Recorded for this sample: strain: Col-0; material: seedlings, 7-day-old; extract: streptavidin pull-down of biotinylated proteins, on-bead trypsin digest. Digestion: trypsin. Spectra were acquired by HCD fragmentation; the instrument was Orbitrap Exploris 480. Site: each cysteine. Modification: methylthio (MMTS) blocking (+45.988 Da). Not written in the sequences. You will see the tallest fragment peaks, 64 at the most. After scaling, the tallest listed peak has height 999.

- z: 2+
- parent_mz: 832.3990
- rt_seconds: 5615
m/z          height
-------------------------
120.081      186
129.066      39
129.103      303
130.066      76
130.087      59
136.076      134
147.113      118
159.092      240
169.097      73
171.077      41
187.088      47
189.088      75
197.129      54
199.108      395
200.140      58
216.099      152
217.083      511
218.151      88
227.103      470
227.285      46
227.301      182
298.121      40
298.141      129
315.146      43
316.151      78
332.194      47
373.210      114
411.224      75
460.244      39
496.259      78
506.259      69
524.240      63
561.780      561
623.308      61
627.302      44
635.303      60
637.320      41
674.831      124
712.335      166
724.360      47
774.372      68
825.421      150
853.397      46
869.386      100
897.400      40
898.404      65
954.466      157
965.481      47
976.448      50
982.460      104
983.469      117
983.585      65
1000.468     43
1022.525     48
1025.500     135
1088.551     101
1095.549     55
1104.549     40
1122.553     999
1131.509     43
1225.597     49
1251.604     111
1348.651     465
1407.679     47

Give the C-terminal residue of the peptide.
The residue is lysine (K).

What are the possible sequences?
1. TN(deam)VPEPAELSEFMAK: 98%

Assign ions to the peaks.
120.08 [immonium F] | 129.10 [y1-H2O] | 130.09 [y1-NH3] | 147.11 [y1] | 169.10 [int(PA)] | 189.09 [a2] | 197.13 [int(VP)] | 199.11 [int(PE-CO)] | 200.14 [y2-H2O] | 217.08 [b2] | 218.15 [y2] | 227.10 [int(PE)] | 298.14 [b3-H2O] | 316.15 [b3] | 411.22 [int(PAEL)] | 496.26 [y4] | 524.24 [b5-H2O] | 561.78 [y10^2+] | 627.30 [int(PAELSE)] | 637.32 [int(PEPAEL)] | 674.83 [y12^2+] | 712.34 [y6] | 724.36 [y13^2+] | 825.42 [y7] | 954.47 [y8] | 1025.50 [y9] | 1104.55 [y10-H2O] | 1122.55 [y10] | 1251.60 [y11] | 1348.65 [y12]

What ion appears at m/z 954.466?
m/z: 954.466 | Ion: y8 | Description: the last 8 residues (ELSEFMAK), charge 1+

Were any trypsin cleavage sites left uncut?
It has none.

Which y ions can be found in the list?
y1, y2, y4, y6, y7, y8, y9, y10, y11, y12 and y13.

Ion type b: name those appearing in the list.
b2 and b3.